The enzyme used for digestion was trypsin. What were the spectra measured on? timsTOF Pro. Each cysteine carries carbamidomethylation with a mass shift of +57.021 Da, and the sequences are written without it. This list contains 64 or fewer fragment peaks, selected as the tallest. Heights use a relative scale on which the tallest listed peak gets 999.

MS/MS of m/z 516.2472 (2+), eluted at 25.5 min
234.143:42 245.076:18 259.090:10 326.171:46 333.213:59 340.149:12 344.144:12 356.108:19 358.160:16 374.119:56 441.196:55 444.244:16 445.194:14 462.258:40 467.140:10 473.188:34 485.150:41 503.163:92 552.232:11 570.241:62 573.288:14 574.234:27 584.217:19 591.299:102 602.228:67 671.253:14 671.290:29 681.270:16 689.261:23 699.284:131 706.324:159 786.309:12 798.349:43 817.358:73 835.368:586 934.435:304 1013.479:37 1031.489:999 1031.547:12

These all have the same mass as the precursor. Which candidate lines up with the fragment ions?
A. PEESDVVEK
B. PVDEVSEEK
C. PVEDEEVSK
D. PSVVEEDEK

Best fit: C

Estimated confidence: very strong, 99%
Annotation:
mz,ion
234.143,y2
333.213,y3
462.258,y4
591.299,y5
706.324,y6
835.368,y7
934.435,y8
326.171,b3
441.196,b4
570.241,b5
699.284,b6
798.349,b7
444.244,y4-H2O
573.288,y5-H2O
817.358,y7-H2O
552.232,b5-H2O
681.270,b6-H2O
671.290,a6
1031.489,precursor
245.076,internal ED
340.149,internal EEV-H2O
344.144,internal VED
356.108,internal EDE-H2O
358.160,internal EEV
374.119,internal EDE
445.194,internal EEVS
473.188,internal VEDE
503.163,internal EDEE